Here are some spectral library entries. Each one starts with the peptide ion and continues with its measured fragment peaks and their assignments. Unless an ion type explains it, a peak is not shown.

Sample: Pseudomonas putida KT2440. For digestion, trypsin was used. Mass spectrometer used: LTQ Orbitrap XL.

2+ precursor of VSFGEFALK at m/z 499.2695
72.081 [100.0] (imm V) / 86.097 [40.9] (imm L/I) / 120.081 [35.9] (imm F) / 147.113 [4.2] (y1) / 159.113 [30.9] (a2) / 187.107 [19.9] (b2) / 260.197 [1.3] (y2) / 334.140 [2.6] (internal FGE) /
405.178 [2.6] (internal GEFA) / 478.302 [4.2] (y4) / 664.363 [21.6] (y6) / 811.432 [24.5] (y7) / 898.462 [21.1] (y8)
Assignment confidence: 0.99